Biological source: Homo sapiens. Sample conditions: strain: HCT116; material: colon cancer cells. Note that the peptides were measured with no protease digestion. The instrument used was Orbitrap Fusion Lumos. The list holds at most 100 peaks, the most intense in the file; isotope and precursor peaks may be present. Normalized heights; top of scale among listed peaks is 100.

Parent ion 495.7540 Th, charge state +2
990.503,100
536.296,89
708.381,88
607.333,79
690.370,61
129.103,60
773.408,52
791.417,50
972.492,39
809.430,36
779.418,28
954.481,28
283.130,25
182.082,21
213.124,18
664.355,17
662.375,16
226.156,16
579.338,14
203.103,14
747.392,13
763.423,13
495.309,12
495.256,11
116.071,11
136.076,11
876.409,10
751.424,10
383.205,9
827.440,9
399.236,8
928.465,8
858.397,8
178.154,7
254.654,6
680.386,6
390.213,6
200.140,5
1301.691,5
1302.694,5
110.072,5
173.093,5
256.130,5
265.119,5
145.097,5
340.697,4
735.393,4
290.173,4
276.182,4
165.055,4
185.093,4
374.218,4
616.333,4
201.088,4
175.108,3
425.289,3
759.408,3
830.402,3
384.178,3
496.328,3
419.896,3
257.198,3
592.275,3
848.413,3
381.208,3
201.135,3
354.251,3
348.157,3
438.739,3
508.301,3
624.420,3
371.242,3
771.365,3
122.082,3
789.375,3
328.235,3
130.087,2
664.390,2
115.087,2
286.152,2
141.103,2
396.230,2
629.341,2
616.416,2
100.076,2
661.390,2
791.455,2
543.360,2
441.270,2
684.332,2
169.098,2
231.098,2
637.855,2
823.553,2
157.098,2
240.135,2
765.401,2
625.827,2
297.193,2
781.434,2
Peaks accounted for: y1 +Y = 182.082, y2 +T = 283.130, y3 +T = 384.178, y5 +HA = 592.275, b2 +RE = 286.152, b3 +I = 399.236, b4 +H = 536.296, b5 +A = 607.333, b6 +T = 708.381, b7 +T = 809.430, y2-H2O = 265.119, b6-H2O = 690.370, b7-H2O = 791.417, a3 = 371.242, a4 = 508.301, a5 = 579.338, a6 = 680.386, a7 = 781.434, parent = 990.503, internal AT-CO = 145.097, internal AT = 173.093, internal TT-CO = 175.108, internal TT-H2O = 185.093, internal TT = 203.103, immonium H = 110.072, immonium Y = 136.076
Top candidate: REIHATTY - high
Modified residues: none | Formula: C43H67N13O14 | Mass error: +0.4 ppm | Matched intensity: 54% | Backbone bonds with an ion: 6 of 7 | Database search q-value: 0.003 | From protein: CST complex subunit STN1 (STN1, Q9H668) | Protein positions: 145-152 | Species: Homo sapiens | Neutral mass: 989.493 Da | Residues the ladder does not order: R1-E2